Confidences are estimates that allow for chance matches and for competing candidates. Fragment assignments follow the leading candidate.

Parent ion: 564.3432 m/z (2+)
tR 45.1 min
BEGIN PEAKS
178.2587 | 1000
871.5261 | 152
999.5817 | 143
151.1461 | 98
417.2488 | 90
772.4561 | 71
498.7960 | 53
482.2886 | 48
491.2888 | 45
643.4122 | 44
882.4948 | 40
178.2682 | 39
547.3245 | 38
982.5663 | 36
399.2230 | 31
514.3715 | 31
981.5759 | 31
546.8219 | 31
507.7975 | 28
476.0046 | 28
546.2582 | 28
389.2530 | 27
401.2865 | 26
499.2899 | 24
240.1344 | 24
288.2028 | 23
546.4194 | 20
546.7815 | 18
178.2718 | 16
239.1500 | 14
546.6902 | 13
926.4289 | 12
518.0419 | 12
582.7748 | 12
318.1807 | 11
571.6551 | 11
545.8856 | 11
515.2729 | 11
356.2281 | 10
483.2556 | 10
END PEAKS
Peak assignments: y2+ +RL at 288.2028, y3+ +L at 401.2865, y4+ +I at 514.3715, y5+ +E at 643.4122, y6+ +E at 772.4561, y7+ +V at 871.5261, y8+ +Q at 999.5817, b3+ +KQV at 356.2281, b8++ at 498.7960, y8-H2O+ at 981.5759, y8-H2O++ at 491.2888, b2-H2O+ at 239.1500, b2-NH3+ at 240.1344
Candidate sequences:
* KQVEEILRL (confidence 0.99)
Elemental formula: C50H90N14O15
Mass error: +0.7 ppm
Intensity explained: 28%
Cleavages seen: 8 of 8
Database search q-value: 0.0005
Taxon: Homo sapiens
Neutral mass: 1126.672 Da

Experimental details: The sample comes from Homo sapiens. Experimental condition: material: brain tumor tissue; clinical group: medulloblastoma; extract: HLA class I immunoprecipitation (W6/32). A protease was not used on the sample before the peptides were measured. Acquisition: CID on Orbitrap Fusion Lumos.